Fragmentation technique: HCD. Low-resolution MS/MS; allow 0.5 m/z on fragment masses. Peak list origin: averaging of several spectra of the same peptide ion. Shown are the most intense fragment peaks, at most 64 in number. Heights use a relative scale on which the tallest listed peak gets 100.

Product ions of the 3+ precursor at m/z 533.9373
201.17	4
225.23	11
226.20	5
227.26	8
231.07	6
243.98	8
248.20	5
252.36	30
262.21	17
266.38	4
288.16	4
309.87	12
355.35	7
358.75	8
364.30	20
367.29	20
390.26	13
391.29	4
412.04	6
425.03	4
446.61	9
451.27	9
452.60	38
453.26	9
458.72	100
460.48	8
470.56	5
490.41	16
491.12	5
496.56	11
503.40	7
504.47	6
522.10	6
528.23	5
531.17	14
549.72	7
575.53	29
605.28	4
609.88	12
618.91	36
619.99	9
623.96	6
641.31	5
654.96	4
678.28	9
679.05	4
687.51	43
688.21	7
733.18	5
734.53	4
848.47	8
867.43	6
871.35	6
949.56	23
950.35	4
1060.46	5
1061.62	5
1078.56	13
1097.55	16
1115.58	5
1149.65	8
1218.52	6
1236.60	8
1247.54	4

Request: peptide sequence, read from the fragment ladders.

Charge 3+ and m/z 533.9373 put the neutral mass of the precursor at 1598.790 Da.

y series from the C-terminal end, starting value H2O + H+ (19.018):
y2 262.21: +243.19 = a gap that may be D + K/Q, or E + N, or G + W, or R + S (this step gives no order)
y3 390.26: +128.05 = K/Q
y4 503.40: +113.14 = L/I
y(n) 848.47: +345.07 = an unread stretch
y(n) 949.56: +101.09 = T
y(n) 1078.56: +129.00 = E
y(n) 1149.65: +71.09 = A
y(n) 1236.60: +86.95 = S
Remainder from the last y ion to MH+: 363.20 = an unread stretch

From the N-terminus, the b series, with one proton (1.007) as its origin:
b2 227.26: +226.25 = a gap that may be E + P, or L/I + L/I (this step gives no order)
b3 364.30: +137.04 = H
b4 451.27: +86.97 = S
b(n) 867.43: +416.16 = an unread stretch
b(n) 1097.55: +230.12 = a gap that may be D + D, or E + T, or M + V (this step gives no order)

Between the cleavages of b 867.43 and y 848.47, by the precursor mass: 115.10 = D

Partial sequence: (226.25 Da)HSAETD(230.12 Da)L(K/Q)(243.19 Da). Mass does not tell L from I, so L stands for either.

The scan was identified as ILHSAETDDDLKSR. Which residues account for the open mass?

- IL: calculated 226.168, observed 226.25
- DD: calculated 230.054, observed 230.12
- SR: calculated 243.133, observed 243.19
The whole peptide comes to 1598.790 Da, against 1598.790 measured.

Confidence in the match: firm
Fragment matches:
| m/z | ion |
|---|---|
| 458.72 | y12 3+ |
| 687.51 | y12 2+ |
| 618.91 | y11 2+ |
| 252.36 | y4 2+ |
| 575.53 | y10 2+ |
| 949.56 | y8 |
| 367.29 | y6 2+ |
| 364.30 | b3 |
| 262.21 | y2 |
| 1097.55 | b10 |
| 1078.56 | y9 |
| 390.26 | y3 |
| 609.88 | y11-H2O 2+ |
| 309.87 | y5 2+ |
| 496.56 | y13 3+ |
| 451.27 | b4 |
| 678.28 | y12-H2O 2+ |
| 1149.65 | y10 |
| 848.47 | y7 |
| 227.26 | b2 |
| 1236.60 | y11 |
| 503.40 | y4 |
| 867.43 | b8 |
| 391.29 | y3 13C |
| 734.53 | b7-H2O |